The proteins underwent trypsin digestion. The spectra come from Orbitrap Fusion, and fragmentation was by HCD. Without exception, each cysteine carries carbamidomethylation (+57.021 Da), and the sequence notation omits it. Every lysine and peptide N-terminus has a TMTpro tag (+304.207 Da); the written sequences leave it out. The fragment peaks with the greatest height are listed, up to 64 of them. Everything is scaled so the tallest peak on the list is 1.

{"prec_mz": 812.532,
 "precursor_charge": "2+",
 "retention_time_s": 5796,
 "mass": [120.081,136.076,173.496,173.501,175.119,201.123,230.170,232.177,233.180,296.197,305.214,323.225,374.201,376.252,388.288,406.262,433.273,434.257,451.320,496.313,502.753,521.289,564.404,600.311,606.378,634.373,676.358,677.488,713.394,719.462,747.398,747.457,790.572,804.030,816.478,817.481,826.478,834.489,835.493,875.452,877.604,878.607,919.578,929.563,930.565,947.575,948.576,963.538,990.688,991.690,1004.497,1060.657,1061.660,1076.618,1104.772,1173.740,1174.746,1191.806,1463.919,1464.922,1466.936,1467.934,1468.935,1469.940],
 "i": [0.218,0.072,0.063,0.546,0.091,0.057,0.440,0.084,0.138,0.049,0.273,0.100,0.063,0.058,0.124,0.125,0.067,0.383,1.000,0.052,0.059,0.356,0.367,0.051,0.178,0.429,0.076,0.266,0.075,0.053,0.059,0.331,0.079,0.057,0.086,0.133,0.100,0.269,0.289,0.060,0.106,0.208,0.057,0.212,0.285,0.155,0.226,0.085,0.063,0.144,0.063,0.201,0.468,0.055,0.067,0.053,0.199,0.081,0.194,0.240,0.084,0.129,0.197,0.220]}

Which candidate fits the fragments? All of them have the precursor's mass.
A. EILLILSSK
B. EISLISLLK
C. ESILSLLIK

The answer is C. Per candidate, the matched b and y ions number 3 for A, 11 for B and 14 for C.

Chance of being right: 99%
Fragment assignments: 451.320 is y1 +K, 564.404 is y2 +I, 677.488 is y3 +L, 790.572 is y4 +L, 877.604 is y5 +S, 990.688 is y6 +L, 434.257 is b1 +E, 521.289 is b2 +S, 634.373 is b3 +I, 747.457 is b4 +L, 834.489 is b5 +S, 947.575 is b6 +L, 1060.657 is b7 +L, 1173.740 is b8 +I, 816.478 is b5-18, 929.563 is b6-18, 406.262 is a1, 606.378 is a3, 719.462 is a4, 919.578 is a6, 201.123 is int(SI), 305.214 is tag ion, 835.493 is b5 13C